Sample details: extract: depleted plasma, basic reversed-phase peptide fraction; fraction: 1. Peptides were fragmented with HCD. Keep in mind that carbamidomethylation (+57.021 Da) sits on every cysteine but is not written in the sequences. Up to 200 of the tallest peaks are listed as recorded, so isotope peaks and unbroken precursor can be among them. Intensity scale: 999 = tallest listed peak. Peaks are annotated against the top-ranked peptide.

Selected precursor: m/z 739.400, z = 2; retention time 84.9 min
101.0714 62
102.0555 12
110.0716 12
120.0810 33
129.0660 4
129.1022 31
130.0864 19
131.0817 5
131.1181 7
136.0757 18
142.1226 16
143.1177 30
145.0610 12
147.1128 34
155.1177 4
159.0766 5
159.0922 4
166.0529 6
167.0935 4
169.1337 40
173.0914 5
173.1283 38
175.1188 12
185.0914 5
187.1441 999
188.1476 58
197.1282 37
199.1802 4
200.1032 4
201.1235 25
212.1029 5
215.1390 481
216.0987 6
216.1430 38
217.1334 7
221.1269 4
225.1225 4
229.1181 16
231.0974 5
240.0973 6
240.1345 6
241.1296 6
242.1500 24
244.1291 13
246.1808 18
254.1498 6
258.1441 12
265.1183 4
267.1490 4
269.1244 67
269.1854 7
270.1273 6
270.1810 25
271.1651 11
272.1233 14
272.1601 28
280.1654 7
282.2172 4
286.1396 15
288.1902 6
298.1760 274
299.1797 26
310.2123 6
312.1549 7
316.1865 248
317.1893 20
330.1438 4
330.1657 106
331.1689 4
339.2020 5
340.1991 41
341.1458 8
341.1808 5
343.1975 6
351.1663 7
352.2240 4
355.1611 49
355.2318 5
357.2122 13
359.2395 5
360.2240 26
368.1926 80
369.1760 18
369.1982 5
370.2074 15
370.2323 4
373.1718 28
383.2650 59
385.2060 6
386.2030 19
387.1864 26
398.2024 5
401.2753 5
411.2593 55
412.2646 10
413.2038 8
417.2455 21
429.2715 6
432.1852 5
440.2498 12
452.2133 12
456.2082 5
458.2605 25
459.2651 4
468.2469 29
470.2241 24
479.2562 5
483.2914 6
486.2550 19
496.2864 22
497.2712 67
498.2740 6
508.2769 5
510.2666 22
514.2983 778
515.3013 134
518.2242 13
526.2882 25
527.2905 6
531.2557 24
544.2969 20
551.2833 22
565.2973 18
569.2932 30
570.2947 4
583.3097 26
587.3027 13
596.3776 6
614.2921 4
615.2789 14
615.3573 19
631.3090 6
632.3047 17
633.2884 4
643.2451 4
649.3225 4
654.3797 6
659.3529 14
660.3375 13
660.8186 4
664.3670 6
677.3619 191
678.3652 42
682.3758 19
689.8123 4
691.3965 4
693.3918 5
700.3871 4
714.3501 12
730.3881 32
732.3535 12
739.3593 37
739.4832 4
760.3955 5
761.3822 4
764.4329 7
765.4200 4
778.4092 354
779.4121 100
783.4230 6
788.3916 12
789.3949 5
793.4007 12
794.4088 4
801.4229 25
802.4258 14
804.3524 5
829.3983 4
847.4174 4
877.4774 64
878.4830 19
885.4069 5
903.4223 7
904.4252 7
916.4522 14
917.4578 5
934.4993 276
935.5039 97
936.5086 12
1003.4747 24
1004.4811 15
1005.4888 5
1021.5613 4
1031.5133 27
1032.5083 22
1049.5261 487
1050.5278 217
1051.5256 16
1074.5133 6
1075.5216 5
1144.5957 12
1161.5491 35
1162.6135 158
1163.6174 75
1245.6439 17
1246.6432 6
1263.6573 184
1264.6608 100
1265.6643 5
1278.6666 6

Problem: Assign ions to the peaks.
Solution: {"147.1128": "y1 +K", "246.1808": "y2 +V", "360.2240": "y3 +N", "417.2455": "y4 +G", "514.2983": "y5 +P", "677.3619": "y6 +Y", "778.4092": "y7 +T", "877.4774": "y8 +V", "934.4993": "y9 +G", "1049.5261": "y10 +D", "1162.6135": "y11 +I", "1263.6573": "y12 +T", "215.1390": "b2 +TL", "316.1865": "b3 +T", "429.2715": "b4 +I", "544.2969": "b5 +D", "700.3871": "b7 +GV", "129.1022": "y1-H2O", "130.0864": "y1-NH3", "343.1975": "y3-NH3", "497.2712": "y5-NH3", "660.3375": "y6-NH3", "760.3955": "y7-H2O", "761.3822": "y7-NH3", "1031.5133": "y10-H2O", "1144.5957": "y11-H2O", "1245.6439": "y12-H2O", "197.1282": "b2-H2O", "298.1760": "b3-H2O", "411.2593": "b4-H2O", "526.2882": "b5-H2O", "583.3097": "b6-H2O", "682.3758": "b7-H2O", "783.4230": "b8-H2O", "187.1441": "a2", "288.1902": "a3", "401.2753": "a4", "730.3881": "precursor-H2O++", "173.1283": "internal VT-CO", "201.1235": "internal VT", "229.1181": "internal ID", "240.1345": "internal GVT-H2O", "258.1441": "internal GVT", "265.1183": "internal TY", "269.1244": "internal PGN", "272.1233": "internal DGV", "286.1396": "internal IDG", "312.1549": "internal TID-H2O", "330.1657": "internal TID", "368.1926": "internal PGNV", "373.1718": "internal DGVT", "385.2060": "internal IDGV", "387.1864": "internal TIDG", "432.1852": "internal YPGN", "136.0757": "Imm-Y", "188.1476": "a2 13C", "216.1430": "b2 13C", "270.1273": "internal PGN 13C", "299.1797": "b3-H2O 13C", "317.1893": "b3 13C", "331.1689": "internal TID 13C", "369.1982": "internal PGNV 13C", "412.2646": "b4-H2O 13C", "498.2740": "y5-NH3 13C", "515.3013": "y5 13C", "527.2905": "b5-H2O 13C", "678.3652": "y6 13C", "779.4121": "y7 13C", "878.4830": "y8 13C", "935.5039": "y9 13C", "936.5086": "y9 13C2", "1032.5083": "y10-H2O 13C", "1050.5278": "y10 13C", "1051.5256": "y10 13C2", "1163.6174": "y11 13C", "1246.6432": "y12-H2O 13C", "1264.6608": "y12 13C", "1265.6643": "y12 13C2"}

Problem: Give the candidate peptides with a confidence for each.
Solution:
1. TLTIDGVTYPGNVK 0.99

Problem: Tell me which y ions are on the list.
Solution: y1, y2, y3, y4, y5, y6, y7, y8, y9, y10, y11 and y12.

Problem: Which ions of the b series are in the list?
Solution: b2, b3, b4, b5 and b7.

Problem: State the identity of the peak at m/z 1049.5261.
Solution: m/z 1049.5261, ion y10, the last 10 residues (DGVTYPGNVK), charge 1+.

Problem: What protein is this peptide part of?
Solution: Inter-alpha-trypsin inhibitor heavy chain H3 (ITIH3, Q06033), residues 93 to 106.